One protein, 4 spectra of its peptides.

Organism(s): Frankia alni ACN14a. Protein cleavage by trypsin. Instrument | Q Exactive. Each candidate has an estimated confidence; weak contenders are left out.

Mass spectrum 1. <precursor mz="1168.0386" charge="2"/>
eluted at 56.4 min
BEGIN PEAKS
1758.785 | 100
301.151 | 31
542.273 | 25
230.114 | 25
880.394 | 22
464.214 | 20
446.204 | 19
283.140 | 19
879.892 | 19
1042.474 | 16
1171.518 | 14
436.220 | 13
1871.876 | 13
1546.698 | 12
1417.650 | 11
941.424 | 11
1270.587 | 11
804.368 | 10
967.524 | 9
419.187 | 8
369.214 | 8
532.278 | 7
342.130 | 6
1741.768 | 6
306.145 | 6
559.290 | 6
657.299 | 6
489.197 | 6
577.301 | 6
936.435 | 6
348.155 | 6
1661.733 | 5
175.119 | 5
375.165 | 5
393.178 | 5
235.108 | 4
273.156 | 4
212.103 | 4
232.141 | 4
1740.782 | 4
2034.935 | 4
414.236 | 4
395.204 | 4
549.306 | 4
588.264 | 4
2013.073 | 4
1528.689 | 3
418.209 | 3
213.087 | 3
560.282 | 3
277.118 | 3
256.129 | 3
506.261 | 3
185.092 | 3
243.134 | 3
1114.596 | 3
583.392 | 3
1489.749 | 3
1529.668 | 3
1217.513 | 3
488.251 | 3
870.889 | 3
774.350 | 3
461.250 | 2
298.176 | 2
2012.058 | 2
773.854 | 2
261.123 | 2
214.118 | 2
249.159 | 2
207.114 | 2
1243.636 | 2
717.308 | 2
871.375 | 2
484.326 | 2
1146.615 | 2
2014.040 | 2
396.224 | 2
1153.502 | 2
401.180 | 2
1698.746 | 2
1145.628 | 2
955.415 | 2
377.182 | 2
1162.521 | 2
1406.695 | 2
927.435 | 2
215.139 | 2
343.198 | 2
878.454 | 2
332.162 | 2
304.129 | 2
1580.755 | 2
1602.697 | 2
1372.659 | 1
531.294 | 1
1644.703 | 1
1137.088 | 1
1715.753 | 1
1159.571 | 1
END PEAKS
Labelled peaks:
175.119 → y1 +R
232.141 → y2 +G
395.204 → y3 +Y
542.273 → y4 +F
657.299 → y5 +D
804.368 → y6 +F
941.424 → y7 +H
1042.474 → y8 +T
1171.518 → y9 +E
1270.587 → y10 +V
1417.650 → y11 +F
1546.698 → y12 +E
773.854 → y12(2+)
1661.733 → y13 +D
1758.785 → y14 +P
879.892 → y14(2+)
1871.876 → y15 +L
936.435 → y15(2+)
2034.935 → y16 +Y
230.114 → b3 +SAA
301.151 → b4 +A
464.214 → b5 +Y
577.301 → b6 +L
1153.502 → y9-18
1528.689 → y12-18
1529.668 → y12-17
1644.703 → y13-17
1740.782 → y14-18
870.889 → y14-18(2+)
871.375 → y14-17(2+)
927.435 → y15-18(2+)
212.103 → b3-18
283.140 → b4-18
446.204 → b5-18
559.290 → b6-18
273.156 → a4
436.220 → a5
549.306 → a6
185.092 → internal PD-28
207.114 → internal AY-28
213.087 → internal PD
214.118 → internal AAA
235.108 → internal AY
277.118 → internal EF
306.145 → internal AAY
342.130 → internal PDE
377.182 → internal AAAY
489.197 → internal PDEF
588.264 → internal PDEFV
717.308 → internal PDEFVE
774.350 → y12(2+) iso1
880.394 → y14(2+) iso1
ID: SAAAYLPDEFVETHFDFYGR (high, 99%)

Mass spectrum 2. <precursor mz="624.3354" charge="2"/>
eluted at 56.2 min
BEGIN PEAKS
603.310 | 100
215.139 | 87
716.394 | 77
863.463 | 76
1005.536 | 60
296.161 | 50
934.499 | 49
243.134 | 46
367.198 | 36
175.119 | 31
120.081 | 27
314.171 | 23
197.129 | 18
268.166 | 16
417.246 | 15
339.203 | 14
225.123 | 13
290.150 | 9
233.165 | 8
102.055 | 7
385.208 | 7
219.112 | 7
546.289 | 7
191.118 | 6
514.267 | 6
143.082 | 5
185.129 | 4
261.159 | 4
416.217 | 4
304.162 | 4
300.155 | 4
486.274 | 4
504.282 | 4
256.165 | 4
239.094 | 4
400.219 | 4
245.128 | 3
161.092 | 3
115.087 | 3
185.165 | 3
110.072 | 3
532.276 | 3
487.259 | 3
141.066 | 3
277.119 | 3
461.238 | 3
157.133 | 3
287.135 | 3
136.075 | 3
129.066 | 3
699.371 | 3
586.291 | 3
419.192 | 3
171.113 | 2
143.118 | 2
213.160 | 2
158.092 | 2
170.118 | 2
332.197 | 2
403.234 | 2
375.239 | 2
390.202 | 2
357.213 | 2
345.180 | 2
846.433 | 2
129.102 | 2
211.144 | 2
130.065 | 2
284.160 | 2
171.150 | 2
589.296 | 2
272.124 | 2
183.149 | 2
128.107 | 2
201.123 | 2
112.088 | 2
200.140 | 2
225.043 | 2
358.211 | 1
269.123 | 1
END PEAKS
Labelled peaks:
175.119 → y1 +R
304.162 → y2 +E
417.246 → y3 +L
546.289 → y4 +E
603.310 → y5 +G
716.394 → y6 +L
863.463 → y7 +F
934.499 → y8 +A
1005.536 → y9 +A
243.134 → b2 +EL
314.171 → b3 +A
385.208 → b4 +A
532.276 → b5 +F
158.092 → y1-17
287.135 → y2-17
400.219 → y3-17
699.371 → y6-17
846.433 → y7-17
225.123 → b2-18
296.161 → b3-18
367.198 → b4-18
514.267 → b5-18
102.055 → a1
215.139 → a2
357.213 → a4
504.282 → a5
115.087 → internal AA-28
143.082 → internal AA
143.118 → internal LG-28
157.133 → internal LA-28
171.113 → internal LG
185.129 → internal LA
191.118 → internal AF-28
219.112 → internal AF
233.165 → internal FL-28
256.165 → internal LAA
261.159 → internal FL
290.150 → internal AAF
300.155 → internal LGE
332.197 → internal AFL
403.234 → internal LAAF
112.088 → imm R-17
120.081 → imm F
ID: ELAAFLGELER (high, 99%)

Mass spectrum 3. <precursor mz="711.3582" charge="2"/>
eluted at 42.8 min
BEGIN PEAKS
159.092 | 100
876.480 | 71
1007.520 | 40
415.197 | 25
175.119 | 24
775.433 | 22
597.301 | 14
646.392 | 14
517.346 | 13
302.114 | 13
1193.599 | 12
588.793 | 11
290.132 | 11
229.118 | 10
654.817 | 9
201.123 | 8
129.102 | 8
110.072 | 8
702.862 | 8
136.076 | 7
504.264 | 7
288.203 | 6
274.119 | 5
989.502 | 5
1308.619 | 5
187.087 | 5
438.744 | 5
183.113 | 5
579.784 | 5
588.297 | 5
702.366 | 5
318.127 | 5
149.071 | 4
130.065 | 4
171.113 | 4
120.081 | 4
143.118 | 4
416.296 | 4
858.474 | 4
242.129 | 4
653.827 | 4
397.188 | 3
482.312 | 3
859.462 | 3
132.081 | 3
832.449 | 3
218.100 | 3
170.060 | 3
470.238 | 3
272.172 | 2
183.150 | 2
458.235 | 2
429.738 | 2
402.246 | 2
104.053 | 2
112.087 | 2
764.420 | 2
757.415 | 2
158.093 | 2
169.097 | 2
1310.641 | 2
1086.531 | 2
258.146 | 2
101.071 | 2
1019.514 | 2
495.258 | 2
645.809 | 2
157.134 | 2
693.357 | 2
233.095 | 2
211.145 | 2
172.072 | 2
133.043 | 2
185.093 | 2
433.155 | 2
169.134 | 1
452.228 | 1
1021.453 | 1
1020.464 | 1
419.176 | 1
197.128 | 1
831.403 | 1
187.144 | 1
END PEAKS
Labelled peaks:
175.119 → y1 +R
288.203 → y2 +L
416.296 → y3 +K
517.346 → y4 +T
646.392 → y5 +E
775.433 → y6 +E
876.480 → y7 +T
438.744 → y7(2+)
1007.520 → y8 +M
504.264 → y8(2+)
1193.599 → y9 +W
597.301 → y9(2+)
1308.619 → y10 +D
654.817 → y10(2+)
229.118 → b2 +LD
415.197 → b3 +W
158.093 → y1-17
757.415 → y6-18
858.474 → y7-18
429.738 → y7-18(2+)
989.502 → y8-18
495.258 → y8-18(2+)
588.297 → y9-18(2+)
588.793 → y9-17(2+)
645.809 → y10-18(2+)
397.188 → b3-18
201.123 → a2
233.095 → internal MT
274.119 → internal DW-28
290.132 → internal WM-28
302.114 → internal DW
318.127 → internal WM
419.176 → internal WMT
433.155 → internal DWM
104.053 → imm M
112.087 → imm R-17
159.092 → imm W
ID: LDWMTEETKLR (high, 99%)

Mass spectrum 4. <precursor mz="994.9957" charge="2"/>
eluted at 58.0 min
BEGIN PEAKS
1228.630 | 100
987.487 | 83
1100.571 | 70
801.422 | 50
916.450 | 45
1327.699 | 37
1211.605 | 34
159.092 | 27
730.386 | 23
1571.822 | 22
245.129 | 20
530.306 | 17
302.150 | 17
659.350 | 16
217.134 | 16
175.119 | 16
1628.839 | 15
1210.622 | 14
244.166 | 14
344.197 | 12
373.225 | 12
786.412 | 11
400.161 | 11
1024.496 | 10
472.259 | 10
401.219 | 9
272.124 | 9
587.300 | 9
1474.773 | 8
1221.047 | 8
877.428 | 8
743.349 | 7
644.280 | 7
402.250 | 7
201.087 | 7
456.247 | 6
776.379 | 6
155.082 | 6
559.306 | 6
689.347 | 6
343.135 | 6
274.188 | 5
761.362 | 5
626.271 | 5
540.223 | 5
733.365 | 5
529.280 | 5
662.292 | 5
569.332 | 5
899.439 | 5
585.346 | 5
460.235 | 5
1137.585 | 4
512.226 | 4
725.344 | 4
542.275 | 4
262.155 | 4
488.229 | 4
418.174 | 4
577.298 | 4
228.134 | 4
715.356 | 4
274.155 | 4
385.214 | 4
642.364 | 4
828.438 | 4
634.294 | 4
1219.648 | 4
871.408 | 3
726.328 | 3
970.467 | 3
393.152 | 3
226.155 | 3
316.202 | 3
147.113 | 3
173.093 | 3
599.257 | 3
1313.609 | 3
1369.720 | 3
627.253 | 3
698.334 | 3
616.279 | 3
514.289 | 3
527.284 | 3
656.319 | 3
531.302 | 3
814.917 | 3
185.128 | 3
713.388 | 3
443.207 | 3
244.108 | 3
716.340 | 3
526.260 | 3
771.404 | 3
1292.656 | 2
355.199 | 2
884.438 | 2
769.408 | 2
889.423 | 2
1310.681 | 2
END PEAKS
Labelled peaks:
175.119 → y1 +R
274.188 → y2 +V
402.250 → y3 +Q
530.306 → y4 +Q
659.350 → y5 +E
730.386 → y6 +A
801.422 → y7 +A
916.450 → y8 +D
987.487 → y9 +A
1100.571 → y10 +L
1228.630 → y11 +Q
1327.699 → y12 +V
1474.773 → y13 +F
1571.822 → y14 +P
786.412 → y14(2+)
1628.839 → y15 +G
814.917 → y15(2+)
418.174 → b4
662.292 → b6 +PF
761.362 → b7 +V
889.423 → b8 +Q
970.467 → y9-17
542.275 → y10-17(2+)
1210.622 → y11-18
1211.605 → y11-17
1310.681 → y12-17
400.161 → b4-18
644.280 → b6-18
743.349 → b7-18
871.408 → b8-18
1313.609 → b13-17
733.365 → a7
155.082 → internal GP
173.093 → internal AE-28
185.128 → internal LA
201.087 → internal AE
217.134 → internal PF-28
228.134 → internal VQ
244.108 → internal WG
245.129 → internal PF
272.124 → internal AAE
302.150 → internal GPF
344.197 → internal PFV
401.219 → internal GPFV
472.259 → internal PFVQ
488.229 → internal WGPF
159.092 → imm W
ID: SSWGPFVQLADAAEQQVR (high, 99%)

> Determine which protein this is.
Zinc metalloendopeptidase (FRAAL4107, Q0RIC1).

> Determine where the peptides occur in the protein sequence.
SSWGPFVQLADAAEQQVR (63-80), ELAAFLGELER (137-147), SAAAYLPDEFVETHFDFYGR (316-335), LDWMTEETKLR (397-407).

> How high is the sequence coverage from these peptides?
Residue count: 60 covered of 674 total (9%).